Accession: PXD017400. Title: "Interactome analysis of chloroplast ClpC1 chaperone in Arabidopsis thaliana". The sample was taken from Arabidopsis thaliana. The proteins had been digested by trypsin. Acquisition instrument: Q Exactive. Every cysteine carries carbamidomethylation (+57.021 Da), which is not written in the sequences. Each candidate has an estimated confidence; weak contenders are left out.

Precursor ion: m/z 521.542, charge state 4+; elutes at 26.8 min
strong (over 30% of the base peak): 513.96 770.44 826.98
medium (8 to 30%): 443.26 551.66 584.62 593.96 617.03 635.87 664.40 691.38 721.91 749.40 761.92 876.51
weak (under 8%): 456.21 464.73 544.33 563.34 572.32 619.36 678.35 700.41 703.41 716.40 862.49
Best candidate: M(+15.99)SPVLPDNRLQIGKELTR
Assignment confidence: 90%
PTMs: oxidation on M1; Molecular formula: C89H155N27O28S; Matched intensity: 73%; Measured neutral mass: 2082.139 Da; Order taken from the database: M1-S2, N8-I12, G13-R18
Labelled peaks:
mz,ion
703.41,y6
664.40,y11^2
443.26,y11^3
721.91,y12^2
770.44,y13^2
513.96,y13^3
826.98,y14^2
551.66,y14^3
876.51,y15^2
617.03,y16^3
761.92,y13-NH3^2